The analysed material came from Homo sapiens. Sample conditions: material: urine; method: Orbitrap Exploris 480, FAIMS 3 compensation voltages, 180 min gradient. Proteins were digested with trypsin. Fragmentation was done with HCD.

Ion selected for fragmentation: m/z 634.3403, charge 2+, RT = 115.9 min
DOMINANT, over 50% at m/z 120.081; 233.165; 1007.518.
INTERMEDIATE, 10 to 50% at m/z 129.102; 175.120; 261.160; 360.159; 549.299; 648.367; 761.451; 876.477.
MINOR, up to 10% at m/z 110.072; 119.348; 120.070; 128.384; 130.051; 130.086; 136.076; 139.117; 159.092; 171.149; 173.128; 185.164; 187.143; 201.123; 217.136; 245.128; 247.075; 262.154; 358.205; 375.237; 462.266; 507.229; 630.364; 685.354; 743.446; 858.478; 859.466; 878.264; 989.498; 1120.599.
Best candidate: FIMDLVSSLSR
Est. probability: 99%
Mods: none; Monoisotopic mass: 1266.6642 Da; Precursor error: +1.4 ppm; Bond coverage: 10 of 10; Taxon: Homo sapiens; Residues the ladder does not order: none
Annotated peaks: 120.081 -> immonium F; 173.128 -> SL-CO internal; 175.120 -> y1; 201.123 -> SL internal; 233.165 -> a2; 247.075 -> MD internal; 261.160 -> b2; 262.154 -> y2; 358.205 -> y3-NH3; 360.159 -> IMD internal; 375.237 -> y3; 462.266 -> y4; 507.229 -> b4; 549.299 -> y5; 648.367 -> y6; 743.446 -> y7-H2O; 761.451 -> y7; 876.477 -> y8; 1007.518 -> y9; 1120.599 -> y10